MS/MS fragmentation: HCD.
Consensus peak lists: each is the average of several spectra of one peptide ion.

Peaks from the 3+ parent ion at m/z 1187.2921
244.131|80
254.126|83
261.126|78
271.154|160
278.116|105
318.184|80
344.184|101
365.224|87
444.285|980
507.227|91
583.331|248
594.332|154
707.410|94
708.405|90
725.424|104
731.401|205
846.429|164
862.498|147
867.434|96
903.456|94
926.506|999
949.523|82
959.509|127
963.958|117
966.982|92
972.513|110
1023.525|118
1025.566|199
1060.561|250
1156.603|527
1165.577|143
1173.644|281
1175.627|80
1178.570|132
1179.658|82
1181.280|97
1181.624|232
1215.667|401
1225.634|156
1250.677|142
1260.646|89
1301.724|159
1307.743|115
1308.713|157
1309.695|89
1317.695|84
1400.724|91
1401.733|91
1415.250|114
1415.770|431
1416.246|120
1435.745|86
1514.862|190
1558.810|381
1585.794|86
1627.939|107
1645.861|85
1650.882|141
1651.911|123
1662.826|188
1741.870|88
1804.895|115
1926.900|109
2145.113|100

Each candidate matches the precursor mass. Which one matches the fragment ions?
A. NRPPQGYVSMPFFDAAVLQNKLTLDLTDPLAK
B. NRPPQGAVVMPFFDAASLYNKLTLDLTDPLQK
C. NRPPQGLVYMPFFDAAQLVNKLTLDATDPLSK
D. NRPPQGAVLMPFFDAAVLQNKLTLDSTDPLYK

NRPPQGLVYMPFFDAAQLVNKLTLDATDPLSK, choice C. Number of matched b and y ions: 2 for A, 1 for B, 24 for C and 3 for D.

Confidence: high
Fragment assignments: b2-17 at 254.126 | b2 at 271.154 | y4 at 444.285 | int(PFFD) at 507.227 | y13^2 at 708.405 | y7 at 731.401 | y8 at 846.429 | b8 at 862.498 | b15^2 at 867.434 | y9 at 959.509 | b17^2 at 966.982 | b18^2 at 1023.525 | b9 at 1025.566 | y10 at 1060.561 | b10 at 1156.603 | y11 at 1173.644 | p-17^3 at 1181.624 | b22^2 at 1250.677 | b12 at 1400.724 | b12 isotope at 1401.733 | b25^2 at 1415.250 | y13 at 1415.770 | y14 at 1514.862 | b28^2 at 1558.810 | y15 at 1627.939 | b14 at 1662.826 | b16 at 1804.895 | b19 at 2145.113